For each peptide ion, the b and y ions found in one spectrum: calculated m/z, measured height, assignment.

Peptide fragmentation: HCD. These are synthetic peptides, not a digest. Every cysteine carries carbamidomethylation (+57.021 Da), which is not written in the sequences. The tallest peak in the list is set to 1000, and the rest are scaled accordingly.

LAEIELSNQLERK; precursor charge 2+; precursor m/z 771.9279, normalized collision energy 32
1429.76(34) (y12)
1396.74(34) (b12)
1358.73(190) (y11)
1229.68(328) (y10)
1116.60(983) (y9)
998.52(17) (b9)
987.56(741) (y8)
874.47(896) (y7)
787.44(241) (y6)
715.39(241) (y12++)
679.87(310) (y11++)
673.40(103) (y5)
669.38(34) (b6)
615.35(259) (y10++)
558.80(103) (y9++)
556.30(224) (b5)
545.34(121) (y4)
494.28(86) (y8++)
437.74(17) (y7++)
432.26(103) (y3)
427.26(155) (b4)
314.17(1000) (b3)
303.21(190) (y2)
185.13(621) (b2)
147.11(34) (y1)

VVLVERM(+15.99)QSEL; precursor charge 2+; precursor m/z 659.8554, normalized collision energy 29
1219.64(40) (y10)
1187.61(50) (b10)
1120.57(530) (y9)
1058.57(100) (b9)
1007.48(340) (y8)
971.53(120) (b8)
908.41(300) (y7)
843.48(40) (b7)
779.37(90) (y6)
696.44(40) (b6)
594.31(20) (b10++)
560.79(60) (y9++)
540.34(10) (b5)
529.79(40) (b9++)
504.24(20) (y8++)
411.30(60) (b4)
348.18(40) (y3)
312.23(440) (b3)
261.14(40) (y2)
199.14(1000) (b2)
132.10(70) (y1)

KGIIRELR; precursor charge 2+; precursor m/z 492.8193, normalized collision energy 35
856.54(30) (y7)
810.52(120) (b7)
697.44(500) (b6)
686.43(50) (y5)
568.39(70) (b5)
428.77(80) (y7++)
417.25(90) (y3)
405.76(40) (b7++)
400.26(50) (y6++)
343.72(30) (y5++)
299.21(40) (b3)
288.20(1000) (y2)
186.12(40) (b2)
175.12(660) (y1)

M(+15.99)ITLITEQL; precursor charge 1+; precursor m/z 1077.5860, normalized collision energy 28
818.43(170) (b7)
689.39(250) (b6)
603.33(160) (y5)
588.34(530) (b5)
475.26(1000) (b4)
362.17(370) (b3)
261.13(490) (b2)

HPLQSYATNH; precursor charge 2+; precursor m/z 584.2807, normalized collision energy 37
1030.50(110) (y9)
1012.48(50) (b9)
933.44(100) (y8)
898.44(40) (b8)
820.36(90) (y7)
797.39(60) (b7)
726.36(40) (b6)
692.30(140) (y6)
605.27(50) (y5)
563.29(30) (b5)
515.75(40) (y9++)
476.26(40) (b4)
442.20(110) (y4)
371.17(140) (y3)
348.20(50) (b3)
270.12(220) (y2)
235.12(770) (b2)
156.08(1000) (y1)